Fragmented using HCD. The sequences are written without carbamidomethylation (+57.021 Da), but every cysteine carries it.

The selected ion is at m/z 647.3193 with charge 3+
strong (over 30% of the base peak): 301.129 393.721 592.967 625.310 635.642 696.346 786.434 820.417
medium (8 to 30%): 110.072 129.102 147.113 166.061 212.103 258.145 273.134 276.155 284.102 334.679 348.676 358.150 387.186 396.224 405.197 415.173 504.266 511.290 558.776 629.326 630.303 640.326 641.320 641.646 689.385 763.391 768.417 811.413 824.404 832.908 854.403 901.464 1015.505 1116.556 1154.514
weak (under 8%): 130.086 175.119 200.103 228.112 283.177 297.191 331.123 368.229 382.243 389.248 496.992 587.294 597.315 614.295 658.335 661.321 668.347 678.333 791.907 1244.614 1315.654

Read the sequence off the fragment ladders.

Precursor m/z 647.3193, charge 3+, neutral mass 1938.936 Da.

y series, C-terminal residue first, counted from water plus a proton (19.018):
y1 147.113: +128.095 = K
y2 276.155: +129.042 = E
y3 405.197: +129.042 = E
y4 504.266: +99.069 = V
y6 689.385: +185.119 = a gap, perhaps G + K
y7 786.434: +97.049 = P
y8 901.464: +115.030 = D
y9 1015.505: +114.041 = N
y10 1116.556: +101.051 = T
y11 1244.614: +128.058 = Q
y12 1315.654: +71.040 = A
Going from the last y ion to the whole peptide (MH+): 624.29 = residues left unassigned

Beginning at a proton (1.007), read the b ions from the N-terminus:
b2 301.129: +300.122 = a gap, perhaps H + Y, or N + W
b3 358.150: +57.021 = G
b4 415.173: +57.023 = G
b6 625.310: +210.137 = a gap, perhaps L/I + P
b7 696.346: +71.036 = A
b8 824.404: +128.058 = Q
b? 1154.514: +330.110 = residues left unassigned

So far the sequence reads [300.122 Da]GG[210.137 Da]AQTNDP[185.119 Da]VEEK, with masses in place of the unread parts.

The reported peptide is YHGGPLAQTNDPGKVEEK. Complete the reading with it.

300.122 Da is YH, whose residues add up to 300.122.
210.137 Da is PL, whose residues add up to 210.137.
185.119 Da is GK, whose residues add up to 185.116.
Peptide mass: 1938.944 Da (calculated).

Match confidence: firm
Identified fragments: y7 at 786.43 | b2 at 301.13 | y16++ at 820.42 | y7++ at 393.72 | y17+++ at 592.97 | b7 at 696.35 | b6 at 625.31 | b11 at 1154.51 | b8 at 824.40 | y10 at 1116.56 | a2 at 273.13 | y2 at 276.16 | y9 at 1015.51 | y2-H2O at 258.15 | y4 at 504.27 | y8 at 901.46 | precursor-H2O+++ at 641.32 | y1-H2O at 129.10 | int PGKVEE at 640.33 | b3 at 358.15 | y6 at 689.39 | int PLAQT at 511.29 | precursor-NH3+++ at 641.65 | y14++ at 763.39 | y3 at 405.20 | y10++ at 558.78 | y1 at 147.11 | int GGP at 212.10 | b16++ at 832.91 | b4 at 415.17 | imm. H at 110.07 | b7++ at 348.68 | y3-H2O at 387.19 | y16-H2O++ at 811.41 | y7-H2O at 768.42 | int PGK at 283.18 | a7 at 668.35 | y15++ at 791.91 | y11-NH3++ at 614.30 | y12++ at 658.34 | y1-NH3 at 130.09 | int TND at 331.12 | a6 at 597.32 | y12 at 1315.65 | int AQ at 200.10 | y11 at 1244.61 | int PGKV at 382.24 | b7-H2O at 678.33